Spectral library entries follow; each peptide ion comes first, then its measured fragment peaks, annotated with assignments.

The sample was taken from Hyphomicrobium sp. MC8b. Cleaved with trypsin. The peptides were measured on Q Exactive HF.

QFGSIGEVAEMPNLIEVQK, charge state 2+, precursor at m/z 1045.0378
171.113 62 internal IG
175.119 133
187.143 76
212.103 183 internal PN
212.270 68
212.293 129
228.134 151 internal NL
230.128 138
231.112 334
233.164 445
235.119 142
240.134 117
246.156 235
248.140 224 a2
257.161 79 y2-H2O
258.147 264 y2-NH3
259.108 232 b2-NH3
261.159 309
275.170 147 y2
276.134 183 b2
300.154 75 internal IGE
325.186 418 internal PNL
333.155 72 b3
371.659 76
374.242 228 y3
375.198 189
384.166 175
385.148 355
402.176 187 b4-H2O
403.162 271 b4-NH3
420.186 244 b4
438.269 184 internal PNLI
470.242 238
485.277 104 y4-H2O
490.225 168
498.232 262
503.282 485 y4
515.260 68 b5-H2O
516.248 155 b5-NH3
567.318 257
605.252 164
616.371 243 y5
656.320 100
666.379 205 internal PNLIEV
701.320 162 b7-H2O
702.309 66 b7-NH3
800.387 137 b8-H2O
822.328 68
839.364 999
841.382 115
940.544 940 y8
952.452 71
1000.475 63 b10-H2O
1071.588 308 y9
1115.520 68
1131.517 63 b11-H2O
1200.626 165 y10
1229.555 183 b12-NH3
1271.662 466 y11
1342.602 72 b13-H2O
1343.583 62 b13-NH3
1370.720 196 y12
1556.789 320 y14
1669.851 65
How sure: 99%

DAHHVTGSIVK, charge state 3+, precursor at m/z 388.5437
83.061 32
84.081 829 K-NH3 immonium
86.097 999 L/I immonium
86.103 40
88.040 236 a1
99.056 36
110.072 992 H immonium
112.087 111
116.071 32
129.102 643 y1-H2O
130.086 627 y1-NH3
130.097 32
138.066 41
141.066 84
147.113 521 y1
158.093 44
159.076 407 a2
167.093 72
173.129 97 internal VT-CO
175.119 309
185.165 41
187.145 39
195.088 39
201.124 33 internal VT
209.104 88 internal AH
209.140 42 internal HV-CO
226.131 44
228.099 83 internal TGS-H2O
228.171 39 y2-H2O
237.135 108 internal HV
240.133 183 internal VTG-H2O
246.108 100 internal TGS
246.181 270 y2
247.131 35 internal HH-CO
257.161 36
258.097 73
258.146 71 internal VTG
266.634 76
269.130 97
274.187 33
275.126 123 internal HH
297.642 132
306.119 110 b3-H2O
313.189 40
324.130 447 b3
328.153 113
341.184 37
346.165 69 internal AHH
356.185 37
373.257 66
374.155 34
394.177 30 b8-H2O²⁺
433.195 261 a4
443.182 31 b4-H2O
460.287 145
461.188 357 b4
464.224 36
503.317 95 y5
532.259 37 a5
560.259 114 b5
594.274 35
604.369 78 y6
787.343 133 b8-H2O
805.359 29 b8
How sure: 99%